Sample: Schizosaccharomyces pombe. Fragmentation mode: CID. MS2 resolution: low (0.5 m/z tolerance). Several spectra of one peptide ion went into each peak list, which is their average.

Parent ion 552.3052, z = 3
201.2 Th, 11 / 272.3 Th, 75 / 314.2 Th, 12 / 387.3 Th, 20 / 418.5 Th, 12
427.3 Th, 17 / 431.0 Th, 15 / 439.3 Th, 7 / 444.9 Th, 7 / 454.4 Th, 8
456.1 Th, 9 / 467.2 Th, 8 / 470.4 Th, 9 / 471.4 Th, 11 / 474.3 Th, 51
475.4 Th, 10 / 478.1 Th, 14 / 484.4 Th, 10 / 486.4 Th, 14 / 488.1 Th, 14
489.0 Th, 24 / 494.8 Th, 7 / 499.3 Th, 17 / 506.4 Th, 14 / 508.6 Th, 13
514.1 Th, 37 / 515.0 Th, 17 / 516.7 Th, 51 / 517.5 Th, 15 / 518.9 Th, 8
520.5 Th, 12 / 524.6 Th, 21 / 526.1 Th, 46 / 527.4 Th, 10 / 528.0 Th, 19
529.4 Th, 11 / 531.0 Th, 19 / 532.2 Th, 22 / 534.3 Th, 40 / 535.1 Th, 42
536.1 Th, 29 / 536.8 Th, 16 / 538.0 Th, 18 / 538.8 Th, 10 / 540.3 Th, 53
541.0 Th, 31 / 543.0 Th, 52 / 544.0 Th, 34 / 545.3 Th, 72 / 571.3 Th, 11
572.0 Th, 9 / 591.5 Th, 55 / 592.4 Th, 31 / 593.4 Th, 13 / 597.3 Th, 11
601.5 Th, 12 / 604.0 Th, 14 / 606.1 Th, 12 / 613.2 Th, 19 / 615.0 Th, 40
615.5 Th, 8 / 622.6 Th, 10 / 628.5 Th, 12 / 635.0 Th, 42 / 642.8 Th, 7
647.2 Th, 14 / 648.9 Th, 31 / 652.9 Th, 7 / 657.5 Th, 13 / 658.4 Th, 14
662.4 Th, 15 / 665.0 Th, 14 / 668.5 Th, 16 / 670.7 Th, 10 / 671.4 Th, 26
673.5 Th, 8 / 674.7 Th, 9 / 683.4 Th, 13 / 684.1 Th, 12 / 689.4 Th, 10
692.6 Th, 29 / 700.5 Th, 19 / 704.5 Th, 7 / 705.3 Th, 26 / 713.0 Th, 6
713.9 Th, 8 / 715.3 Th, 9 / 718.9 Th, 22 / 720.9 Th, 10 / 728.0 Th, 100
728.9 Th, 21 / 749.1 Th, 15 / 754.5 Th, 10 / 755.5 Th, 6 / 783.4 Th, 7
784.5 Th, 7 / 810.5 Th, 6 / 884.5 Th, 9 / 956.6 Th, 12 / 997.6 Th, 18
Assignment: SILISSPADLIASDPR (prob. 0.99)
Mods: none
Formula: C72H123N19O25
Matched intensity: 34%
Backbone bonds with an ion: 12 of 15
From protein: Vacuolar protein sorting-associated protein 35 (vps35, O74552)
Residues: 778-793
Fragment assignments: 201.2 = b2+ | 272.3 = y2+ | 314.2 = b3+ | 387.3 = y3+ | 427.3 = b4+ | 474.3 = y4+ | 475.4 = y4+ M+1 | 499.3 = b10++ | 528.0 = y10++ | 545.3 = y5+ | 571.3 = y11++ | 591.5 = b12++ | 601.5 = b6+ | 615.0 = y12++ | 635.0 = b13++ | 658.4 = y6+ | 671.4 = y13++ | 692.6 = b14++ | 728.0 = y14++ | 784.5 = y15++ | 884.5 = b9+ | 997.6 = b10+